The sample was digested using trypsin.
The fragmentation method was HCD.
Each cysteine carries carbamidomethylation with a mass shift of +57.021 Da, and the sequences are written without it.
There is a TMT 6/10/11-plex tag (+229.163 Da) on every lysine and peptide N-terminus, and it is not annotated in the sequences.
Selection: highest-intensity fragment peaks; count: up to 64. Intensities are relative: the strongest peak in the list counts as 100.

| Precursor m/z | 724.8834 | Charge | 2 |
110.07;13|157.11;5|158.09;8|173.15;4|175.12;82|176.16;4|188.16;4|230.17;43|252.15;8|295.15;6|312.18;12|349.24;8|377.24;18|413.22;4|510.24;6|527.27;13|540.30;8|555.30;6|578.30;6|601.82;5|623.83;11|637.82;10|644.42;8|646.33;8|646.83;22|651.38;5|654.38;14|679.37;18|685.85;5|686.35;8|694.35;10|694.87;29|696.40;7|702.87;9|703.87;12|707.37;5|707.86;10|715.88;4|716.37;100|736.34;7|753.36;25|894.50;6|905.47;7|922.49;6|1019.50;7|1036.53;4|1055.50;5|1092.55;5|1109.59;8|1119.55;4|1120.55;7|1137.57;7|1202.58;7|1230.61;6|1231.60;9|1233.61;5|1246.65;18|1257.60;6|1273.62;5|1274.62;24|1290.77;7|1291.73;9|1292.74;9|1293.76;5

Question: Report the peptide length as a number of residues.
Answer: It contains 9 residues.

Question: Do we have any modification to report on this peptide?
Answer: No, none.

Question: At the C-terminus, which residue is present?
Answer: R, that is, arginine.

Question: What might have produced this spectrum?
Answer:
- FYRPENTHR [0.99]

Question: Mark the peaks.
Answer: 175.12 y1 | 312.18 y2 | 413.22 y3 | 527.27 y4 | 753.36 y6 | 377.24 b1 | 540.30 b2 | 696.40 b3 | 922.49 b5 | 1036.53 b6 | 637.82 b8²⁺ | 157.11 y1-H2O | 158.09 y1-NH3 | 295.15 y2-NH3 | 510.24 y4-NH3 | 736.34 y6-NH3 | 1055.50 y8-NH3 | 679.37 b3-NH3 | 905.47 b5-NH3 | 1019.50 b6-NH3 | 1120.55 b7-NH3 | 349.24 a1 | 894.50 a5 | 715.88 prec-H2O²⁺ | 716.37 prec-NH3²⁺ | 110.07 imm H | 230.17 cleaved tag

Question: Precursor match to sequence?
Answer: The theoretical m/z is 724.8834, which gives an error of -0.1 ppm.

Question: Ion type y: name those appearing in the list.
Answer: y1, y2, y3, y4 and y6.

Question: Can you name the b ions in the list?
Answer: b1, b2, b3, b5, b6 and b8.